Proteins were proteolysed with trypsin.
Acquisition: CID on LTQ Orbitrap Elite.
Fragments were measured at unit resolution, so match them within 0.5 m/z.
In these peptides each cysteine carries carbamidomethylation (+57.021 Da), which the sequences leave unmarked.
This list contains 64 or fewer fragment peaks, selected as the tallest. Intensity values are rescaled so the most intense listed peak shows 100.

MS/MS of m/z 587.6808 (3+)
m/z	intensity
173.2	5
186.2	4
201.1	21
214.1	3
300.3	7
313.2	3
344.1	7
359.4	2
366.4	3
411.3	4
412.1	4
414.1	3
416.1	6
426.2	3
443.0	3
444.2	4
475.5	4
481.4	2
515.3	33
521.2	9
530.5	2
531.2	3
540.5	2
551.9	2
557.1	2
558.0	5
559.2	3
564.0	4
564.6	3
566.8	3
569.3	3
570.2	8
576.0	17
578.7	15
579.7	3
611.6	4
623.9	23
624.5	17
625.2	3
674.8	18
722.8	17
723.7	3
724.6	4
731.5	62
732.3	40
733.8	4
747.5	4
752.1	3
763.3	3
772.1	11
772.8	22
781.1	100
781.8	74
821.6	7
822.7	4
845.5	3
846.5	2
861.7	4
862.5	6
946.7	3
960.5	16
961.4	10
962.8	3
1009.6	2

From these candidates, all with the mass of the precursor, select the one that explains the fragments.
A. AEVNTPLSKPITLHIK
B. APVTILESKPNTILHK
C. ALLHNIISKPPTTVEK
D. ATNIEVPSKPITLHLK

AEVNTPLSKPITLHIK (A).

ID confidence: 99%
Assigned peaks:
611.6: y5
724.6: y6
821.6: y7
475.5: y8(2+)
623.9: y11(2+)
674.8: y12(2+)
731.5: y13(2+)
781.1: y14(2+)
521.2: y14(3+)
201.1: b2
300.3: b3
414.1: b4
515.3: b5
722.8: y13-H2O(2+)
772.1: y14-H2O(2+)
173.2: a2
822.7: y7 iso1